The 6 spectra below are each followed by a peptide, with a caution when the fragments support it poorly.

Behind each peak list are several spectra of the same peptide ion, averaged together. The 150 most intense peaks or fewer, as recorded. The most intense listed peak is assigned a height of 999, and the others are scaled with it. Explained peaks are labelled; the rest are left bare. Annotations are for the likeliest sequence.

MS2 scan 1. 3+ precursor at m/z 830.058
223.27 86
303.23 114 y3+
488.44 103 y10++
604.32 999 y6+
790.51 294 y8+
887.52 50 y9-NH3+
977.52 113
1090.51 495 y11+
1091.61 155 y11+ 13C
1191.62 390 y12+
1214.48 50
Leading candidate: YNEALNDLNSYTN(deam)ANSVTSLGAR
Estimated probability: 0.55
Runners-up: YNEALNDLNSYTNAN(deam)SVTSLGAR (confidence 0.25)
Localization is not certain.
From protein: O-antigen ligase (waaL, P27243)

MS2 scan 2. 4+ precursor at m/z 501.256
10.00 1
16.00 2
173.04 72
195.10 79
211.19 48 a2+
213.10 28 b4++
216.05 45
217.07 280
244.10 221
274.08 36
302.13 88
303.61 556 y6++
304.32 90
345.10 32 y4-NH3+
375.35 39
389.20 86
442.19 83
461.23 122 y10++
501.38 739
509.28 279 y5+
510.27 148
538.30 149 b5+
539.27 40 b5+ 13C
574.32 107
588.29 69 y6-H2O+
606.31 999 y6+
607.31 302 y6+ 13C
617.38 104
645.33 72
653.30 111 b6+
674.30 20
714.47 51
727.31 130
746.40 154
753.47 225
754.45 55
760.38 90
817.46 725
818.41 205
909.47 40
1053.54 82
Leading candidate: THDAIDGKPFSGAVPFGSAK
Estimated probability: 0.90
Runners-up: none in contention
Theoretical neutral mass: 2000.9956 Da; From protein: Sialic acid transporter NanT (nanT, P41036)

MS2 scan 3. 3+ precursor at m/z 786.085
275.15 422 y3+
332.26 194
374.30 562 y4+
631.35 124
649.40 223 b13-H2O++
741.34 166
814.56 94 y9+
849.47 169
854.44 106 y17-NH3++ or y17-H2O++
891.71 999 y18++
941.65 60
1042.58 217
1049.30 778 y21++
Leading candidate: TASPFAGYLAQAHINNAAAIVAGK
Estimated probability: 0.60
Runners-up: none in contention

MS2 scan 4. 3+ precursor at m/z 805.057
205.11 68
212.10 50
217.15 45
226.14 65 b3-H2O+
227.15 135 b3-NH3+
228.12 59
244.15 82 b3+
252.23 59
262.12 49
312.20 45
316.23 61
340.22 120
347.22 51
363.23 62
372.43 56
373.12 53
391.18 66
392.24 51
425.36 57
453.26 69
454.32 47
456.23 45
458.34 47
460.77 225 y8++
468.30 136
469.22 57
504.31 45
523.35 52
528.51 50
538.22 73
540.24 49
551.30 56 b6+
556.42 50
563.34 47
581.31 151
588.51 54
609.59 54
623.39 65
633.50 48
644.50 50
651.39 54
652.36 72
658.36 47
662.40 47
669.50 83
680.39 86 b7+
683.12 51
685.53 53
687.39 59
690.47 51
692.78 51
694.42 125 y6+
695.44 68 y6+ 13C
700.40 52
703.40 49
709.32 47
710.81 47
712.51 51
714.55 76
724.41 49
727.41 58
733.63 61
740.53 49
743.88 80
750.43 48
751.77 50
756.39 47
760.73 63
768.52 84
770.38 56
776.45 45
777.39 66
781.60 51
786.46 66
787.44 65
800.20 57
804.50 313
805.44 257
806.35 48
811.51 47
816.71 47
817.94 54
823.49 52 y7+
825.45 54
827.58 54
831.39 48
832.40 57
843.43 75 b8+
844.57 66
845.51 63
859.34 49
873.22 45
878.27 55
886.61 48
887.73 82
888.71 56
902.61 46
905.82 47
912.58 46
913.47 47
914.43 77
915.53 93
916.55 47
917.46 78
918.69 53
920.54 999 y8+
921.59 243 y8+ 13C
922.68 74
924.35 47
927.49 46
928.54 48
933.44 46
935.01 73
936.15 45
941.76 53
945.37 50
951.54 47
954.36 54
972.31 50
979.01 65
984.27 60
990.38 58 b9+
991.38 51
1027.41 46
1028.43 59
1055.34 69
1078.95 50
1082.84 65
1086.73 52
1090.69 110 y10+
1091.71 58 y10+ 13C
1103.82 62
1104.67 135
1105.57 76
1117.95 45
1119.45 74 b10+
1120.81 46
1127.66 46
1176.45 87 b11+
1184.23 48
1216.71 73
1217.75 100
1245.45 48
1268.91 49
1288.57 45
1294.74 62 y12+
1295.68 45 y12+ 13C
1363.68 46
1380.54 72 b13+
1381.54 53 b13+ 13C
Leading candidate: VSGGSYEYFEGM(ox)GLPEL(+6)ISEVK
Estimated probability: 0.98
Runners-up: none in contention
Theoretical neutral mass: 2412.1502 Da; From protein: Dipeptide-binding protein (dppA, P23847)

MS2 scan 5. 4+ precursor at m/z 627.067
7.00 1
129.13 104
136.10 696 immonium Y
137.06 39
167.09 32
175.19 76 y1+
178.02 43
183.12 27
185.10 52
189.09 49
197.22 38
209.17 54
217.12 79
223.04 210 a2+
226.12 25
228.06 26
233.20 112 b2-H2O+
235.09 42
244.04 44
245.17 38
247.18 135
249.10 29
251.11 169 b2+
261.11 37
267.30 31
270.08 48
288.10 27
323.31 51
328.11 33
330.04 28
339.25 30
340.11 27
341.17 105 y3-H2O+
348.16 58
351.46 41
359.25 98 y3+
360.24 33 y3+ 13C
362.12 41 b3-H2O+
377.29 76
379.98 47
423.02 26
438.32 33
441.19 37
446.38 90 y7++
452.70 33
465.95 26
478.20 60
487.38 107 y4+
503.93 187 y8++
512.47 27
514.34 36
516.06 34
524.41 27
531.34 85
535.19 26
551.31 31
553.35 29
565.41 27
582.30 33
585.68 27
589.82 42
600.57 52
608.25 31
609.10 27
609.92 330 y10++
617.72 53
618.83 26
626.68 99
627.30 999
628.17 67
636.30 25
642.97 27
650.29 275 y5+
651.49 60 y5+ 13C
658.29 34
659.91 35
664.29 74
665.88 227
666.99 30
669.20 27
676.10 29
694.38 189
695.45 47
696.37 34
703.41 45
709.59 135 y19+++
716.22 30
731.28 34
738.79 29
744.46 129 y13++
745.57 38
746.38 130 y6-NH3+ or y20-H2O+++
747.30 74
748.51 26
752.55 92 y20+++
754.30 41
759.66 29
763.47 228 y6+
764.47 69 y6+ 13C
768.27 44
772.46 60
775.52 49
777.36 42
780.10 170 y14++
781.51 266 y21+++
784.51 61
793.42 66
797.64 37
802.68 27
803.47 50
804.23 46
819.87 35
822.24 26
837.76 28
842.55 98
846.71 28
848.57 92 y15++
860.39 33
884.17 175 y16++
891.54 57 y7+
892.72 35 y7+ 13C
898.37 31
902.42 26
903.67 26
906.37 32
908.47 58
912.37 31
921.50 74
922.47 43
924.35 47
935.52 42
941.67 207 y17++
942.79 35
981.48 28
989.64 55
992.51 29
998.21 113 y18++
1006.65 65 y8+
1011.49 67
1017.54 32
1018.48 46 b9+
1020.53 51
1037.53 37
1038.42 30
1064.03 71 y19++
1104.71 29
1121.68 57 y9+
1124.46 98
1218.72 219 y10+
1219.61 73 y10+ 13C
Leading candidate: YSEMLDAHAGVLPDDKLYQALR
Estimated probability: 0.99
Runners-up: none in contention
Theoretical neutral mass: 2504.2370 Da; From protein: Sensor histidine kinase GlrK (glrK, P52101)

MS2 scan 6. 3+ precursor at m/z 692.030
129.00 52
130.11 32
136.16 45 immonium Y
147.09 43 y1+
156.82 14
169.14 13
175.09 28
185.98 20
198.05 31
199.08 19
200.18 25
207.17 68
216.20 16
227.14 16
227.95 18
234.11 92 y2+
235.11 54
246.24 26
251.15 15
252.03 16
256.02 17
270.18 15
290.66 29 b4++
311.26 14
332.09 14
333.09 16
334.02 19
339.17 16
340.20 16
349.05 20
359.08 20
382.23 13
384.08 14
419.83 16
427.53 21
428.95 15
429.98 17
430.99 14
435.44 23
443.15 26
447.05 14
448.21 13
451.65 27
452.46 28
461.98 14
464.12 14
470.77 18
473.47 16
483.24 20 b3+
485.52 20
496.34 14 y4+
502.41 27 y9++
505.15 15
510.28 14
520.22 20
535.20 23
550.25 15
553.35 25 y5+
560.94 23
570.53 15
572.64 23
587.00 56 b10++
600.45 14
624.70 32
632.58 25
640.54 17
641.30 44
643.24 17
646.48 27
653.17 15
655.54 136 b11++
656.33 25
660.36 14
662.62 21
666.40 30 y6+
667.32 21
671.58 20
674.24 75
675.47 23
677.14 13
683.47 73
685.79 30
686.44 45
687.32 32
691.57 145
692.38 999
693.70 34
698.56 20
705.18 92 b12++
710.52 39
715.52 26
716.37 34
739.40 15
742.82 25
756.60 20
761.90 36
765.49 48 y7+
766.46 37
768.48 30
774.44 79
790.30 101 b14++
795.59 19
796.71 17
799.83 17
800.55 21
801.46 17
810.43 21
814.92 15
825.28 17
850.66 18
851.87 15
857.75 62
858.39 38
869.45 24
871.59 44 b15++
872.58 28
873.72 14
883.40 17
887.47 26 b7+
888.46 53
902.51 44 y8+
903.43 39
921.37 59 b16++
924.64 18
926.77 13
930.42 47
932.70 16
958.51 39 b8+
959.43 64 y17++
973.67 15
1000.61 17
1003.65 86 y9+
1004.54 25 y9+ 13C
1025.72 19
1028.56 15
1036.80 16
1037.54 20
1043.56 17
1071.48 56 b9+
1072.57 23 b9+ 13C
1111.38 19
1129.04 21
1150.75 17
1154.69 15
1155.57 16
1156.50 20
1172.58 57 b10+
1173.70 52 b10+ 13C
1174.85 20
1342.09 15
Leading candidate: RYYPYGSALTHVIGYVSK
Estimated probability: 0.99
Runners-up: none in contention
Theoretical neutral mass: 2073.0684 Da; From protein: Peptidoglycan D,D-transpeptidase MrdA (mrdA, P0AD65)

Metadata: The sample originates from Escherichia coli. MS2 fragmentation method: HCD. Expect fragment mass errors of up to 0.5 m/z.